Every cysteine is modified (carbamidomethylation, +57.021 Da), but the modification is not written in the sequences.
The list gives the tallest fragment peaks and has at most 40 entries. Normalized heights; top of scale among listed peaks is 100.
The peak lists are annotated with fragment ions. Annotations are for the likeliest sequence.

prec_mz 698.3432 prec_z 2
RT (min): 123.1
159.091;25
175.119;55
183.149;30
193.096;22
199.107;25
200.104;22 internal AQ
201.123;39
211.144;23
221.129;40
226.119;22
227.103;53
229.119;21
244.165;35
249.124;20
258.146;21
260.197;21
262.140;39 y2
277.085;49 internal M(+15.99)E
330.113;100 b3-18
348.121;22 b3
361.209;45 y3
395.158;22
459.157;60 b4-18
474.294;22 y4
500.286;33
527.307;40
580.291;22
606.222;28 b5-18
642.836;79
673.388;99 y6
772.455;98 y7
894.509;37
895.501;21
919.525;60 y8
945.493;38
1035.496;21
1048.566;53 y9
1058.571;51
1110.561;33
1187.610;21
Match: EAM(+15.99)EFVAQIVDK
Probability: 99%
Also possible: n/a
Mods: oxidation on M3
Error: -2.4 ppm
Intensity explained: 44%
Backbone bonds with an ion: 7 of 11
Source protein: Uncharacterized protein aq_328 (aq_328, O66665)
Protein's organism: Aquifex aeolicus
Residues the ladder does not order: E1-M3, A7-Q8, D11-K12

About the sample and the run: Biological source: Aquifex aeolicus. Recorded for this sample: strain: VF5; material: cells; medium: SME mineral medium with thiosulfate under H2/CO2; time: late exponential phase; extract: total protein extract (5% SDS), S-Trap digestion. The proteins were cleaved with trypsin. Which instrument and fragmentation? Q Exactive and HCD.